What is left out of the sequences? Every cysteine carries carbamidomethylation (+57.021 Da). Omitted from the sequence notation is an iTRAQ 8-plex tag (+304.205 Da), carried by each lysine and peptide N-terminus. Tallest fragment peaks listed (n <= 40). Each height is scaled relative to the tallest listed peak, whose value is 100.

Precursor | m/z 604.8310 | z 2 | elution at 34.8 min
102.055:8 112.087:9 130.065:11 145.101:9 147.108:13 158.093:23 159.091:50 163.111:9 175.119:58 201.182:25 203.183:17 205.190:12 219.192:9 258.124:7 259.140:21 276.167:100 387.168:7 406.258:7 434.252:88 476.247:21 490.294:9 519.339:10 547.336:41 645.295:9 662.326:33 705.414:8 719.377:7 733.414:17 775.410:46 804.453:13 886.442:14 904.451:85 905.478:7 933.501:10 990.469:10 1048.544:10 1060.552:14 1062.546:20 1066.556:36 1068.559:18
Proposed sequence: EIWAETR, almost certain, 99%
Elemental formula: C47[13C]7H85N14[15N]O16 | Calculated monoisotopic mass: 1207.6504 Da | Error: -2.4 ppm | Cleavages seen: 6 of 6 | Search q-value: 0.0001 | Measured neutral mass: 1207.647 Da | Order not shown by the fragments: none
Ion assignments: y1 at 175.119; y2 at 276.167; y4 at 476.247; y5 at 662.326; y6 at 775.410; b1 at 434.252; b2 at 547.336; b3 at 733.414; b4 at 804.453; b5 at 933.501; y1-NH3 at 158.093; y2-NH3 at 259.140; y5-NH3 at 645.295; a1 at 406.258; a2 at 519.339; internal WA at 258.124; internal WAE at 387.168; immonium E at 102.055; immonium R-NH3 at 112.087; immonium W at 159.091

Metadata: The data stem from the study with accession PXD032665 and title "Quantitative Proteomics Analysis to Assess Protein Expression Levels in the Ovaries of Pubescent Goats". organism=Capra hircus. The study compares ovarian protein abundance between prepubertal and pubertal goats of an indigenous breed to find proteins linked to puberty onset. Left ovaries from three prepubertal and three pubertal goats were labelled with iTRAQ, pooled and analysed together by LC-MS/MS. The sample: strain: Anhui white goat; material: ovary; itraq mix: prepubertal and pubertal ovaries. Digestion enzyme: trypsin. The data come from Q Exactive HF.